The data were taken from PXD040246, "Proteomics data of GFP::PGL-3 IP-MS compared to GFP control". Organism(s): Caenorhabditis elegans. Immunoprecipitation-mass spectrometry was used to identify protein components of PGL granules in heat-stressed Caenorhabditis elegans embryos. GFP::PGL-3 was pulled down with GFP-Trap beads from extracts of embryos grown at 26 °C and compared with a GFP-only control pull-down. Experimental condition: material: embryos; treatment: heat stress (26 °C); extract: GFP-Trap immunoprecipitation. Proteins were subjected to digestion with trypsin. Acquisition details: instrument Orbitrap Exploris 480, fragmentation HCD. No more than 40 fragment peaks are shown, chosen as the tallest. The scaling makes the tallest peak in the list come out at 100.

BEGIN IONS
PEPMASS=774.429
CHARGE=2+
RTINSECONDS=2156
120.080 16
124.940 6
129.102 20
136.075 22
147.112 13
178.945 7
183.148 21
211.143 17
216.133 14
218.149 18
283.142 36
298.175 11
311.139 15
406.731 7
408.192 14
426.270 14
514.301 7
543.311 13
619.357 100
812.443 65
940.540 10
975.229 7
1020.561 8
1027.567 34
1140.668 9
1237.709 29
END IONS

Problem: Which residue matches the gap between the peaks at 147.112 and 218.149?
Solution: Delta = 71.037; match: alanine (A) (residue mass 71.037).

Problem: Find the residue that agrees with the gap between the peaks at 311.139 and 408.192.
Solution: It works out to 97.053, which fits proline (P) (residue mass 97.053).

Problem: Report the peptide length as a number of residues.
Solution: 14 residues in total.

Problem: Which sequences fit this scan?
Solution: FYPISKPTAPLDAK
Conf.: 0.99
Also possible: n/a

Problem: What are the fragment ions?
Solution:
m/z 619.357: y12^2
m/z 812.443: y8
m/z 283.142: a2
m/z 1027.567: y10
m/z 1237.709: y12
m/z 136.075: imm. Y
m/z 183.148: PI-CO internal
m/z 129.102: y1-H2O
m/z 218.149: y2
m/z 211.143: PI internal
m/z 120.080: imm. F
m/z 311.139: b2
m/z 408.192: b3
m/z 426.270: PISK internal
m/z 216.133: SK internal
m/z 147.112: y1
m/z 543.311: y5
m/z 298.175: PIS internal
m/z 940.540: y9
m/z 1140.668: y11
m/z 406.731: y8^2
m/z 514.301: y10^2

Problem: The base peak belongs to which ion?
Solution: For m/z 619.357, the assignment is y12^2: the last 12 residues (PISKPTAPLDAK), charge 2+.

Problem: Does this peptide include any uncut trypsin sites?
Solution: None.

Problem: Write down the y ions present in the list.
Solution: y1, y2, y5, y8, y9, y10, y11 and y12.